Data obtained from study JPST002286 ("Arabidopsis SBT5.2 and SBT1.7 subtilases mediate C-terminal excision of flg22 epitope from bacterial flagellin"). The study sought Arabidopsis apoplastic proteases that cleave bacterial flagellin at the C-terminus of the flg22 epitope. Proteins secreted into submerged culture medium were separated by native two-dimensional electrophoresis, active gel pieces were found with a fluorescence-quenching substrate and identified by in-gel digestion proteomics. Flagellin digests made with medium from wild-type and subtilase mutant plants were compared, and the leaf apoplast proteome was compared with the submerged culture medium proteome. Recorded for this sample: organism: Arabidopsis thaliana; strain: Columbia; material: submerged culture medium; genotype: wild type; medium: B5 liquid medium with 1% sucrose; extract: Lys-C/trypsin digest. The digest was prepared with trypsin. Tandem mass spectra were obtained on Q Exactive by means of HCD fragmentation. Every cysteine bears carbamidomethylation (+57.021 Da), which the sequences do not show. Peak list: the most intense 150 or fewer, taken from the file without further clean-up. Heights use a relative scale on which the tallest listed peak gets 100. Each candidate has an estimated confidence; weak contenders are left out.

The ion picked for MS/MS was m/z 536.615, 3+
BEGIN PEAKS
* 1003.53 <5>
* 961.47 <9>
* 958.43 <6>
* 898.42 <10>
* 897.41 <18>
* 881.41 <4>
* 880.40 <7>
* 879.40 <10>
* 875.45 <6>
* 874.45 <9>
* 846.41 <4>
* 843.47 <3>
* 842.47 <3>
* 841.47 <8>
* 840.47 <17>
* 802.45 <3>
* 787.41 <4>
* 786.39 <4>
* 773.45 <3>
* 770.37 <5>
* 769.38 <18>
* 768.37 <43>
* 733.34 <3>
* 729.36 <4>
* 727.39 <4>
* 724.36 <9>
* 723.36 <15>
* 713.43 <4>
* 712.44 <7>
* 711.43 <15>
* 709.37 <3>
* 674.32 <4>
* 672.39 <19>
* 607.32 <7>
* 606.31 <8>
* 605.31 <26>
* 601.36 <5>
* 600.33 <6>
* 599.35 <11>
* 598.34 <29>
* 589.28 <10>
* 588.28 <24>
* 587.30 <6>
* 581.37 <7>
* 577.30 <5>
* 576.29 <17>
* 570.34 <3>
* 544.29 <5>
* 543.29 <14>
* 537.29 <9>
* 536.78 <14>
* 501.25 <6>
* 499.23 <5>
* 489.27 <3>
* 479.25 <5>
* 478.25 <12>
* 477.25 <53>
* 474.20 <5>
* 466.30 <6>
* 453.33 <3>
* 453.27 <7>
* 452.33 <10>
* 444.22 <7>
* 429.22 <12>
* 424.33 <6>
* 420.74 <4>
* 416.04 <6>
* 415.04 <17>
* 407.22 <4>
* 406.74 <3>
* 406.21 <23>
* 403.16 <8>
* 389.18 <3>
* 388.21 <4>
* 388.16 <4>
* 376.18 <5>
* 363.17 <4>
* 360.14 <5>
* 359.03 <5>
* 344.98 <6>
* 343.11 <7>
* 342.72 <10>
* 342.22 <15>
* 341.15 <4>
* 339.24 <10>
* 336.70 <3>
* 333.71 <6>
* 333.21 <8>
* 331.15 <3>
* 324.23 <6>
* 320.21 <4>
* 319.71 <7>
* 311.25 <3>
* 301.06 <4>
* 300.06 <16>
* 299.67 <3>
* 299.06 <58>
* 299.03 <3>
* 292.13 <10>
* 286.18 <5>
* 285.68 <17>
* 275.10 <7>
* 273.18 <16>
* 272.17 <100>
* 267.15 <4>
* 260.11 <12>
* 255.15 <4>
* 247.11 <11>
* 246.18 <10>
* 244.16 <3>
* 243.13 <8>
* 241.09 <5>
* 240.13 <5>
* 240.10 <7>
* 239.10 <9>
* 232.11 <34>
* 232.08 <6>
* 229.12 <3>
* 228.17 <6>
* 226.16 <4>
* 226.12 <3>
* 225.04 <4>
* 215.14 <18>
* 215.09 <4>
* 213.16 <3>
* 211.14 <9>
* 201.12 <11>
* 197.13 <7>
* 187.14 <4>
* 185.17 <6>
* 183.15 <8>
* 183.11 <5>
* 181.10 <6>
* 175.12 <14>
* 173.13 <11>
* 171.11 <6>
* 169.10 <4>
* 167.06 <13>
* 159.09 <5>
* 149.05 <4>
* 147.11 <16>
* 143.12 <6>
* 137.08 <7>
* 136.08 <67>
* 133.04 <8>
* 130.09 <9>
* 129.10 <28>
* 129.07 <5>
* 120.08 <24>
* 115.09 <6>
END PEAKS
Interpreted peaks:
147.11  y1+
246.18  y2+
406.21  y3+
477.25  y4+
605.31  y5+
768.37  y6+
897.41  y7+
260.11  b2+
388.21  b3+
243.13  b4++
598.34  b5+
299.67  b5++
711.43  b6+
840.47  b7+
420.74  b7++
1003.53  b8+
129.10  y1-H2O+
130.09  y1-NH3+
228.17  y2-H2O+
588.28  y5-NH3+
376.18  y6-NH3++
879.40  y7-H2O+
133.04  a1+
232.11  a2+
570.34  a5+
324.23  int. PLL
331.15  int. ACV
339.24  int. KPL
360.14  int. QAC
363.17  int. YQA
452.33  int. KPLL
453.27  int. PLLE
136.08  Imm-Y
137.08  Imm-Y isotope
407.22  y3+ isotope
453.33  int. KPLL isotope
478.25  y4+ isotope
589.28  y5-NH3+ isotope
599.35  b5+ isotope
606.31  y5+ isotope
712.44  b6+ isotope
769.38  y6+ isotope
770.37  y6+ 2nd isotope
841.47  b7+ isotope
842.47  b7+ 2nd isotope
843.47  b7+ 3rd isotope
880.40  y7-H2O+ isotope
881.41  y7-H2O+ 2nd isotope
898.42  y7+ isotope
Peptide: CVKPLLEYQACVK
Probability: 0.99
Mods: only the fixed ones | Theoretical neutral mass: 1606.8211 Da | Bonds covered: 11 of 12 | Precursor neutral mass: 1606.823 Da